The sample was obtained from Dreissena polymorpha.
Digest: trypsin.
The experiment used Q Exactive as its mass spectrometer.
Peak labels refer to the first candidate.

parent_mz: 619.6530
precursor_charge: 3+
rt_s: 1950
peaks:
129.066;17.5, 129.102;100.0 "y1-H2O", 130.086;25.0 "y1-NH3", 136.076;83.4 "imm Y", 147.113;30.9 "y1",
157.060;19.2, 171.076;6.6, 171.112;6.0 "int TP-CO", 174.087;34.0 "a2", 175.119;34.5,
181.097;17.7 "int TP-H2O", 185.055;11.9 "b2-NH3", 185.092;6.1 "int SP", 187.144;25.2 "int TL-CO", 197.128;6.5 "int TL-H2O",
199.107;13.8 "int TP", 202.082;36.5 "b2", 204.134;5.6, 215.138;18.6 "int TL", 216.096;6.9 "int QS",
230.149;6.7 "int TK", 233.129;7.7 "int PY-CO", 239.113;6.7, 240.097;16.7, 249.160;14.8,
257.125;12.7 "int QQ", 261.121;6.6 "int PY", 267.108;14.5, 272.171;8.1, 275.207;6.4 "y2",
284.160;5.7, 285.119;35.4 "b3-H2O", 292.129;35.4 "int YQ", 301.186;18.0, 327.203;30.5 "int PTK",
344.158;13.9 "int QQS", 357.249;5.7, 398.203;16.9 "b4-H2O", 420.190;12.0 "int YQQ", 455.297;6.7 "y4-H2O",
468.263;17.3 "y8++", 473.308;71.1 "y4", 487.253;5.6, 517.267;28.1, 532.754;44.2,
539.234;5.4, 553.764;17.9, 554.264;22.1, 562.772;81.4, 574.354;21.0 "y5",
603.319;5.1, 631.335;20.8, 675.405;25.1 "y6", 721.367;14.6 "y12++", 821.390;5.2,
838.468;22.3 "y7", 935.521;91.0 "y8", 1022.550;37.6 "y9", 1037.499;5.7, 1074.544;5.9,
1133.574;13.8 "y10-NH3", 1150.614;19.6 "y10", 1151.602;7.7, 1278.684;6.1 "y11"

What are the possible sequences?
NSTLYQQSPYTTPTKK
Confidence: 99%

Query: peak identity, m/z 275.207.
The ion y2 gives the peak at m/z 275.207; it corresponds to the last 2 residues (KK), charge 1+.

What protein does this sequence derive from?
Uncharacterized protein (DPMN_117003, A0A9D4KP16), residues 27 to 42.